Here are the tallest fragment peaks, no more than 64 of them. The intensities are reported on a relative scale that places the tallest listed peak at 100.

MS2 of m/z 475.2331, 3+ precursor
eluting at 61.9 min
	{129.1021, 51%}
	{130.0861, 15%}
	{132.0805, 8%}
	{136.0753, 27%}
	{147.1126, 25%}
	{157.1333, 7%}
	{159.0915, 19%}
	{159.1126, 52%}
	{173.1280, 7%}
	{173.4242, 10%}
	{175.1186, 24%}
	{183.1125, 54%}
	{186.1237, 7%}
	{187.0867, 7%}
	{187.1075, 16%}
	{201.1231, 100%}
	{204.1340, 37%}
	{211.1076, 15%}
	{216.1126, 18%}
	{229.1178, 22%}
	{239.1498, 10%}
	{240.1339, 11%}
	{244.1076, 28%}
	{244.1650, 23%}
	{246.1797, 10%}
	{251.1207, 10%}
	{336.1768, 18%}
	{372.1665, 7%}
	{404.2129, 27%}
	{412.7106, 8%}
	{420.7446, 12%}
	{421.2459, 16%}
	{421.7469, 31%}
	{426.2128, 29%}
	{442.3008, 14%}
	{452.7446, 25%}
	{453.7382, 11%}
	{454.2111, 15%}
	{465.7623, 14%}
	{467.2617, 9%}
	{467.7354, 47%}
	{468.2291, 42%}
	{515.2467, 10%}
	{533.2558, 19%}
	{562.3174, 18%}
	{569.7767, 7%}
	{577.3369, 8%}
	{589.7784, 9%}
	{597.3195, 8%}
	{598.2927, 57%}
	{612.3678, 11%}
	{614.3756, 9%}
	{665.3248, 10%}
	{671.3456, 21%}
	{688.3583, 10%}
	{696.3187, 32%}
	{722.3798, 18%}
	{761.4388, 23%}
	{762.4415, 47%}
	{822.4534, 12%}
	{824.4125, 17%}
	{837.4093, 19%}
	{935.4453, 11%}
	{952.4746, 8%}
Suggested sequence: EVGWQKYEAEGK
Match confidence: 99%
Alternatives: n/a
Modified residues: none
Formula: C64H94N16O21
Calculated monoisotopic mass: 1422.6779 Da
Precursor mass error: -0.3 ppm
Share of listed intensity explained: 53%
Cleavages seen: 9 of 11
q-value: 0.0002
Species: Enterocloster citroniae
Measured neutral mass: 1422.677 Da
Residues the ladder does not order: E1-V2, A9-E10
What each peak is:
- y1-H2O, 129.1021
- y1-NH3, 130.0861
- imm. Y, 136.0753
- y1, 147.1126
- imm. W, 159.0915
- y2-H2O, 186.1237
- y2-NH3, 187.1075
- a2, 201.1231
- y2, 204.1340
- b2-H2O, 211.1076
- GW-CO internal, 216.1126
- b2, 229.1178
- GW internal, 244.1076
- GWQ internal, 372.1665
- y4, 404.2129
- y7^2+, 412.7106
- b4-H2O, 454.2111
- y8-H2O^2+, 467.7354
- y8-NH3^2+, 468.2291
- y5-H2O, 515.2467
- y5, 533.2558
- y9^2+, 569.7767
- y10-NH3^2+, 589.7784
- y10^2+, 598.2927
- y6, 696.3187
- y7, 824.4125
- y8-NH3, 935.4453
- y8, 952.4746

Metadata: Recorded for this sample: material: cell lysate; treatment: vehicle (DMSO); time: 4 h. Proteins were digested with trypsin. Tandem mass spectra were obtained on Orbitrap Fusion.